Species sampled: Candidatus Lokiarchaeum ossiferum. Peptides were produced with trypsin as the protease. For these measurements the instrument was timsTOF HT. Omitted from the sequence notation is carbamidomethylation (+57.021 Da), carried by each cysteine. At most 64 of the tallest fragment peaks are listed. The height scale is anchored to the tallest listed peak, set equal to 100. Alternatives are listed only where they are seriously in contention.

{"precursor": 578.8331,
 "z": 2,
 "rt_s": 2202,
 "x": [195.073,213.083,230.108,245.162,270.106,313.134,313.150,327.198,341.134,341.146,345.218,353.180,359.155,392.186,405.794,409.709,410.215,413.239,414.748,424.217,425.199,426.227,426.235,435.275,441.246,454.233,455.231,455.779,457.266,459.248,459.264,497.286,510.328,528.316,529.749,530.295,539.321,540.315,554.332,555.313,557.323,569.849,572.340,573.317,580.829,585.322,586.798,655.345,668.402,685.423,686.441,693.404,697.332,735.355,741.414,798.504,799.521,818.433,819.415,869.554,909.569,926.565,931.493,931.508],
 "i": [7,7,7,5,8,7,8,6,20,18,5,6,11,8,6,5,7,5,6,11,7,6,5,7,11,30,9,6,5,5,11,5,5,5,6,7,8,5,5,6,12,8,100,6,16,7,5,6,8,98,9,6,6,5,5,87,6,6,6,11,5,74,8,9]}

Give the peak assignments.
y3 345.218 | y5 572.340 | y6 685.423 | y7 798.504 | y8 869.554 | y8++ 435.275 | y9 926.565 | b4 359.155 | b6 585.322 | y3-H2O 327.198 | y4-H2O 441.246 | y5-H2O 554.332 | y5-NH3 555.313 | y6-NH3 668.402 | b2-H2O 213.083 | b3-H2O 270.106 | b4-H2O 341.146 | b5-H2O 454.233 | internal-NTP 313.150 | internal-LNTP 426.235

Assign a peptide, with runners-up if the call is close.
ETGALILNTPK
Probability: 99%

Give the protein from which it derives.
pyruvate synthase (NEF87_002291, A0ABY6HTW7), residues 90 to 100.

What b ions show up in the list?
b4 and b6.

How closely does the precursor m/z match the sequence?
With a calculated m/z of 578.8322, the error comes to +1.5 ppm.

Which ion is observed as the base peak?
m/z 572.340: y5, the last 5 residues (LNTPK), charge 1+.